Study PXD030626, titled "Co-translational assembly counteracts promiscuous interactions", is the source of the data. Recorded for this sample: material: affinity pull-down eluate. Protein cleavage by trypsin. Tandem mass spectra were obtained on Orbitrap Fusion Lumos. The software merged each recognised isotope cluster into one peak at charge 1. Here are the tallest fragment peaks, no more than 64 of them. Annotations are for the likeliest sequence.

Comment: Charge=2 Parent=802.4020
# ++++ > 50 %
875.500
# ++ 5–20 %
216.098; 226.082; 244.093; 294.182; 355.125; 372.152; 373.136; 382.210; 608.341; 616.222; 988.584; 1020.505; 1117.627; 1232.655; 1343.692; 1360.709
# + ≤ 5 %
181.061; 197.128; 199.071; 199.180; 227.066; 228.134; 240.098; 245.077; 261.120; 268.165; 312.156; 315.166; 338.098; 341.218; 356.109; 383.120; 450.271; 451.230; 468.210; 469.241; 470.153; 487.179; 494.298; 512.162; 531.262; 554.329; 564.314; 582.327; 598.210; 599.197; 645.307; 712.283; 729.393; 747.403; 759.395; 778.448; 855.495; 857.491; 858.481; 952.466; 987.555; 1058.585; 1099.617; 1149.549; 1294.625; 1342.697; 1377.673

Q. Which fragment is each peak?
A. [(294.18, "y(2)+ +FK"), (494.30, "y(4)+ +SI"), (608.34, "y(5)+ +N"), (778.45, "y(7)+ +GI"), (875.50, "y(8)+ +P"), (988.58, "y(9)+ +L"), (1117.63, "y(10)+ +E"), (1232.66, "y(11)+ +D"), (1360.71, "y(12)+ +Q"), (244.09, "b(2)+ +NE"), (372.15, "b(3)+ +Q"), (487.18, "b(4)+ +D"), (616.22, "b(5)+ +E"), (857.49, "y(8)-H2O+"), (858.48, "y(8)-NH3+"), (1099.62, "y(10)-H2O+"), (1342.70, "y(12)-H2O+"), (1343.69, "y(12)-NH3+"), (226.08, "b(2)-H2O+"), (227.07, "b(2)-NH3+"), (355.13, "b(3)-NH3+"), (470.15, "b(4)-NH3+"), (598.21, "b(5)-H2O+"), (599.20, "b(5)-NH3+"), (712.28, "b(6)-NH3+"), (216.10, "a(2)+"), (228.13, "int IN"), (245.08, "int DE"), (268.17, "int LPG"), (315.17, "int INS"), (373.14, "int EQD"), (382.21, "int PGIN"), (469.24, "int PGINS"), (582.33, "int PGINSI")]

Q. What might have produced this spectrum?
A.
* NEQDELPGINSIFK [very high, 99%]

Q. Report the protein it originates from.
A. Transcriptional regulatory protein TOD6 (TOD6, P34219), residues 509 to 522.

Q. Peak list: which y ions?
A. y2, y4, y5, y7, y8, y9, y10, y11 and y12.